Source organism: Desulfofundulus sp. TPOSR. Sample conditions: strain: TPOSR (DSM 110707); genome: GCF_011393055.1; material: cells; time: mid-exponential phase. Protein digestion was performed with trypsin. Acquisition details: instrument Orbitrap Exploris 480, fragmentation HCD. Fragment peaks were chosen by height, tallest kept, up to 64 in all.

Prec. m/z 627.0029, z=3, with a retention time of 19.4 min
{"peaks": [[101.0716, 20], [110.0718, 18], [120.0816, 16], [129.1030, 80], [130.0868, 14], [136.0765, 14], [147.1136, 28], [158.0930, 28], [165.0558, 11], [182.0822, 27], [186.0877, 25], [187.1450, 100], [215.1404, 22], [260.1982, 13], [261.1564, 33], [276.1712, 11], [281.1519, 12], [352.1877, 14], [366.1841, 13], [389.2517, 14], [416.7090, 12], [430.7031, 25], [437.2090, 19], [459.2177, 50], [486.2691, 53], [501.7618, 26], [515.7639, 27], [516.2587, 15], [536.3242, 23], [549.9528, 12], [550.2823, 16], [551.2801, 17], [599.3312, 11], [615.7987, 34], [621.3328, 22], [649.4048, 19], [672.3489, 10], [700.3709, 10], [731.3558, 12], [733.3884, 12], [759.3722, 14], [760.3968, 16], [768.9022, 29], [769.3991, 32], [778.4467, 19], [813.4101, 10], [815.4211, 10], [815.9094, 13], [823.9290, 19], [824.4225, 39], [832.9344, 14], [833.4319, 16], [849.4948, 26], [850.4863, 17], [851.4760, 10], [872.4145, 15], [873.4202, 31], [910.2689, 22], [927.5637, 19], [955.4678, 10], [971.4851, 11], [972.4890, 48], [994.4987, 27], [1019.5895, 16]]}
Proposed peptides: {"TLQHNHEGLAELFKNK": 0.99}
Formula: C83H131N25O25
Matched intensity: 59%
Source protein: Predicted Fe-Mo cluster-binding protein, NifX family (SAMN02745219_02248, A0A1M6I8T3)
Residues: 42-57
Observed mass: 1877.987 Da
Cleavage: one end was not made by the enzyme
Residues the ladder does not order: T1-L2, N5-H6
Matched peaks: a2 (187.1450); y1-H2O (129.1030); b8++ (459.2177); y14-NH3++ (824.4225); b11++ (615.7987); y2 (261.1564); y13++ isotope (769.3991); y13++ (768.9022); y1 (147.1136); b9++ (515.7639); y7 (849.4948); b7++ (430.7031); y4 (536.3242); b2 (215.1404); parent-NH3+++ (621.3328); Q immonium (101.0716); y14-H2O++ (823.9290); y5 (649.4048); y6 (778.4467); H immonium (110.0718); b10++ (551.2801); y13-NH3++ (760.3968); y14++ isotope (833.4319); y9 (1019.5895); F immonium (120.0816); y3 (389.2517); y1-NH3 (130.0868); y14++ (832.9344); b6++ (366.1841); b6 (731.3558); internal FK (276.1712); y12++ (700.3709); b12++ (672.3489)